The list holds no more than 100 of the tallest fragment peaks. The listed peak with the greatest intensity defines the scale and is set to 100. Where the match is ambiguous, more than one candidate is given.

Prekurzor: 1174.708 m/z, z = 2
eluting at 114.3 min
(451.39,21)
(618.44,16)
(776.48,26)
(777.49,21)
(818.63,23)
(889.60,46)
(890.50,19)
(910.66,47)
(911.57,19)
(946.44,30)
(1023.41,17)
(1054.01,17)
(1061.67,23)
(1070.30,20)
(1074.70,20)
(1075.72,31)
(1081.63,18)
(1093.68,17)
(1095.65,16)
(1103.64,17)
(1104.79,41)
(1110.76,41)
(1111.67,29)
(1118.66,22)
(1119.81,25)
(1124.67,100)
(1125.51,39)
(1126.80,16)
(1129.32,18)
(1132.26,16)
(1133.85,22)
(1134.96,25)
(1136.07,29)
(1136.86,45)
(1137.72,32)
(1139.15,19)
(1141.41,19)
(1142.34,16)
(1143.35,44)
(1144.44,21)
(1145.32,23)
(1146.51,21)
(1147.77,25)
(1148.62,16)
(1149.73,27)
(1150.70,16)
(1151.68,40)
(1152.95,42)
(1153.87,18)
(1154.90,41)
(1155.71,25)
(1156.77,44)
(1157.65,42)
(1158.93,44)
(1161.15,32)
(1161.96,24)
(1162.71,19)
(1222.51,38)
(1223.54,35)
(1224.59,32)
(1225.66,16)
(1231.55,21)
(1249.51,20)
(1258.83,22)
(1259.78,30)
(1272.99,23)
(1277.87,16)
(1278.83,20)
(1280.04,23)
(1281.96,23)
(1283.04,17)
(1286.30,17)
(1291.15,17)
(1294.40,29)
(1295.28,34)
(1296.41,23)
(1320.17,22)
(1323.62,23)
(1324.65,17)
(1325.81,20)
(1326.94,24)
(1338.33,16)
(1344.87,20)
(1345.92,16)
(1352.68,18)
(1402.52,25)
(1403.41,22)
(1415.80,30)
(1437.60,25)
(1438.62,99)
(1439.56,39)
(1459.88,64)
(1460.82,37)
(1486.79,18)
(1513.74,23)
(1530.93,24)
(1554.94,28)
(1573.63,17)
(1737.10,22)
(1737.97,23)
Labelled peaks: 451.39: y1 +K[TMTpro]; 1061.67: y7; 1459.88: y11; 1530.93: y12 +A; 618.44: b3 +[TMTpro]-VVD; 818.63: b5 +SL; 889.60: b6 +A; 890.50: b6 isotope; 1460.82: y11 isotope
Match: [TMTpro]-VVDSLAPSITNVLVQGK[TMTpro] (high, 90%)
Mods: a TMTpro tag on the N-terminus and a TMTpro tag on K17
Formula: C93[13C]14H184N22[15N]4O31
Theoretical neutral mass: 2347.3972 Da
Bonds covered: 5 of 16
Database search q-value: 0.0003
Protein match: Isoform 3 of Phosphorylase b kinase regulatory subunit beta (PHKB, Q93100-3)
Order not fixed by the main ion series: V1-D3, S4-L5, P7-T10, N11-G16

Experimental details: The sample analysed here came from Homo sapiens. The sample: strain: HEK293T; material: cultured cells; extract: AHA-labelled newly synthesized proteins, streptavidin enrichment. The protease used was trypsin. Mass spectrometer Orbitrap Fusion Lumos, fragmentation CID. Low-resolution MS/MS; allow 0.5 m/z on fragment masses.